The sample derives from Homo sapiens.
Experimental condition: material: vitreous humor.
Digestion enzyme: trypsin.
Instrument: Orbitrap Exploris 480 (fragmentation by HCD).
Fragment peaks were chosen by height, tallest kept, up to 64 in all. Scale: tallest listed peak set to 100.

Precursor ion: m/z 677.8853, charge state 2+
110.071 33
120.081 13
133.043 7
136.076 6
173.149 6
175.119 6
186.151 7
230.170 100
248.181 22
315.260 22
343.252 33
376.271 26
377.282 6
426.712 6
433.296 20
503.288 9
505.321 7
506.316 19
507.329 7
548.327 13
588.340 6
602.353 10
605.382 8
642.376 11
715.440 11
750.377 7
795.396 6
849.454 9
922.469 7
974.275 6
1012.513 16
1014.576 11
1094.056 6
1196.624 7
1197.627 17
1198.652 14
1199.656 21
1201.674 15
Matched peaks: 376.271 = y(1) +K(+229.16); 433.296 = y(2) +G; 548.327 = y(3) +D; 750.377 = y(5) +SD; 849.454 = y(6) +V; 1012.513 = y(7) +Y; 343.252 = b(1) +(+229.16)-I; 506.316 = b(2) +Y; 605.382 = b(3) +V; 922.469 = b(6) +SDD; 315.260 = a(1); 136.076 = Imm-Y; 230.170 = tag ion
Best match: (+229.16)-IYVSDDGK(+229.16)
How sure: 99%
Modifications: a TMT 6/10/11-plex tag on the N-terminus and a TMT 6/10/11-plex tag on K8; Error: +1.1 ppm; Explained intensity: 52%; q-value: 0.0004; Order not shown by the fragments: S4-D5